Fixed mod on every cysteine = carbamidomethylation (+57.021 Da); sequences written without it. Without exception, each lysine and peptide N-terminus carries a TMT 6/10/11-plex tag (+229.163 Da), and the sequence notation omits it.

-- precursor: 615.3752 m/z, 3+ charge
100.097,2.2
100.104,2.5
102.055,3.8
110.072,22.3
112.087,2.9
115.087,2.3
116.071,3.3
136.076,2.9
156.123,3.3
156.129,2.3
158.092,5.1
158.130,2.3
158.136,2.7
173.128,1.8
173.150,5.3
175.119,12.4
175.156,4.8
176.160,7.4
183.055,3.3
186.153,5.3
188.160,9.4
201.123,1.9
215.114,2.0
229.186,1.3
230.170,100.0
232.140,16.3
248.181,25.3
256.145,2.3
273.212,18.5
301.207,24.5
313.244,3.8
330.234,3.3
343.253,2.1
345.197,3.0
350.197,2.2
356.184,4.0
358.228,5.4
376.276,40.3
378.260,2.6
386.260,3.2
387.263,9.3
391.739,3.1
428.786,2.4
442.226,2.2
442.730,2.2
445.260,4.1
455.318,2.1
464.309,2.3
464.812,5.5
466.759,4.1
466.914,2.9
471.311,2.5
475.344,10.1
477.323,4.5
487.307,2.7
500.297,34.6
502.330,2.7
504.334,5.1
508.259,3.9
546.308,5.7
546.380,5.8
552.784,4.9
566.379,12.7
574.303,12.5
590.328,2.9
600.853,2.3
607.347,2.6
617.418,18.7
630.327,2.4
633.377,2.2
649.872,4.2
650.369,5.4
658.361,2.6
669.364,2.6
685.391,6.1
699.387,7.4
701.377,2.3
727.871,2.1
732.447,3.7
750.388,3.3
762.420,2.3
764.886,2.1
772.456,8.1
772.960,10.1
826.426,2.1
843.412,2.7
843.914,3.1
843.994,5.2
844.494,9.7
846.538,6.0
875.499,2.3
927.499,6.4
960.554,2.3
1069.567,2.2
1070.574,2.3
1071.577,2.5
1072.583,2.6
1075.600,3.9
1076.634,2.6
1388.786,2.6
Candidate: APKEDIDAAVK (confidence 0.99)
Molecular formula: C74[13C]12H145N16[15N]3O24
Calculated mass: 1843.1023 Da
Explained intensity: 47%
Bond coverage: 9 of 10
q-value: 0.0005
Order not shown by the fragments: P2-K3
Matched peaks: 102.055 [E immonium], 230.170 [intact tag], 273.212 [a1], 301.207 [b1], 376.276 [y1], 378.260 [b3²⁺], 475.344 [y2], 500.297 [b5²⁺], 546.380 [y3], 617.418 [y4], 649.872 [b8²⁺], 650.369 [b8²⁺ iso1], 685.391 [b9²⁺], 699.387 [internal PKED], 732.447 [y5], 772.456 [y10²⁺], 772.960 [y10²⁺ iso1], 927.499 [internal PKEDID], 960.554 [y7], 1071.577 [y8-H2O], 1072.583 [y8-NH3]

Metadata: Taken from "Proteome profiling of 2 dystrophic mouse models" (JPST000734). This one is from Mus musculus. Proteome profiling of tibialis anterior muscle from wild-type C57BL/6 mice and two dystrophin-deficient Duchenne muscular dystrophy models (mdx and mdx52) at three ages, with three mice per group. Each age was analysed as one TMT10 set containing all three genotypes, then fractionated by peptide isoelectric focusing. The sample: strain: C57BL/6 background; material: tibialis anterior muscle; health: mixed: healthy and Duchenne muscular dystrophy models; multiplexed genotypes: wild type, mdx, mdx52 (3 mice each); fraction: IEF fraction 57. Proteins were subjected to digestion with trypsin. Setup: Q Exactive, HCD.